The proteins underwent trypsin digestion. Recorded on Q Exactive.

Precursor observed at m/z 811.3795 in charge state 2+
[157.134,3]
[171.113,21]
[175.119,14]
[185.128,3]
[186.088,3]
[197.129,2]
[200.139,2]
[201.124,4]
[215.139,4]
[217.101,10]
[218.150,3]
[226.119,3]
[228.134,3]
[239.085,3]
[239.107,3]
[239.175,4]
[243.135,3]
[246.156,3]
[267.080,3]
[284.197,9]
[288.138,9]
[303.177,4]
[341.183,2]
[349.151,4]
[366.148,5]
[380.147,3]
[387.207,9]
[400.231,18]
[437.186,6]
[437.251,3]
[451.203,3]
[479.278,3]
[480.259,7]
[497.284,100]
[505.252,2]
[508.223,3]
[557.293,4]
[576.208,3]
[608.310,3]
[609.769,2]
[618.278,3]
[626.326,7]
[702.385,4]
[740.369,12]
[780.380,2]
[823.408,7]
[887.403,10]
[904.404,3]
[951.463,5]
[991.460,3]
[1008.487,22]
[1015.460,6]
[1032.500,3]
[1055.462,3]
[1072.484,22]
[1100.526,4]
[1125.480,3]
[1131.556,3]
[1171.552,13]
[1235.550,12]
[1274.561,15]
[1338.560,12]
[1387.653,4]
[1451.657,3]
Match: VALCYGQM[Oxidation]NEPPGAR [0.99]
Molecular formula: C68H108N20O22S2
Calculated monoisotopic mass: 1620.7388 Da
Precursor error: +3.5 ppm
Order not fixed by the main ion series: V1-A2
Peaks accounted for:
497.284  y(5)
1008.487  y(10)-CH4SO
1072.484  y(10)
171.113  b(2)
400.231  y(4)
1274.561  y(12)-CH4SO
175.119  y(1)
1171.552  y(11)-CH4SO
740.369  y(7)
1338.560  y(12)
1235.550  y(11)
887.403  y(8)
217.101  internal-LC
288.138  internal-ALC
387.207  b(4)
284.197  b(3)
480.259  y(5)-NH3
823.408  y(8)-CH4SO
626.326  y(6)
437.186  internal-LCYG
1015.460  y(9)
951.463  y(9)-CH4SO
303.177  y(3)
349.151  internal-YGQ
239.085  internal-CY-CO
246.156  y(2)
186.088  internal-GQ
185.128  internal-AL
618.278  y(11)++
267.080  internal-CY
1055.462  y(10)-NH3
157.134  internal-AL-CO
451.203  internal-ALCY
226.119  internal-PGA
608.310  y(6)-H2O
1125.480  b(10)
609.769  y(11)-NH3++